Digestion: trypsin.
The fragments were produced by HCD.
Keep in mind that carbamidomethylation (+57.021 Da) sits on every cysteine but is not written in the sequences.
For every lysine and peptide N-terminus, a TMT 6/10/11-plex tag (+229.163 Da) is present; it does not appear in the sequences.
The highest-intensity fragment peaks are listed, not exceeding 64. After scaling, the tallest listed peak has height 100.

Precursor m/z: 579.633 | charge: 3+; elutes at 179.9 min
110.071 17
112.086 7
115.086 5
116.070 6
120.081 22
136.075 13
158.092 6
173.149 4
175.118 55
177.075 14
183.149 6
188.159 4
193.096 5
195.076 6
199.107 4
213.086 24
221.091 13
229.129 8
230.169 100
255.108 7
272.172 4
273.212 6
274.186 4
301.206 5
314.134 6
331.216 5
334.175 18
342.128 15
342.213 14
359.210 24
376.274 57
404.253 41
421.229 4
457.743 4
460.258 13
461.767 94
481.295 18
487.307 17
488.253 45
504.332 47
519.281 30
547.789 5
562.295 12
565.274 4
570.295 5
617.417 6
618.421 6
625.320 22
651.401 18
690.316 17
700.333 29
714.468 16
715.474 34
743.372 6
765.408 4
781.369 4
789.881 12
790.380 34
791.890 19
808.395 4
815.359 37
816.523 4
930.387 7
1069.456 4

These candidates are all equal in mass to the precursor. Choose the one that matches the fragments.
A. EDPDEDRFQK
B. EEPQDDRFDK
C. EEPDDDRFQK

Answer: C
Totals of matched b and y ions: 8 for A, 4 for B and 12 for C.

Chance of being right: 0.99
Assigned peaks: [(112.09, "immonium R-NH3"), (120.08, "immonium F"), (213.09, "PD internal"), (230.17, "intact tag"), (331.22, "a1"), (342.13, "EPD internal"), (359.21, "b1"), (376.27, "y1"), (404.25, "y4 2+"), (460.26, "a2"), (461.77, "y5 2+"), (487.31, "y2-NH3"), (488.25, "b2"), (504.33, "y2"), (519.28, "y6 2+"), (625.32, "y8 2+"), (651.40, "y3"), (700.33, "b4"), (815.36, "b5"), (930.39, "b6"), (1069.46, "b7-NH3")]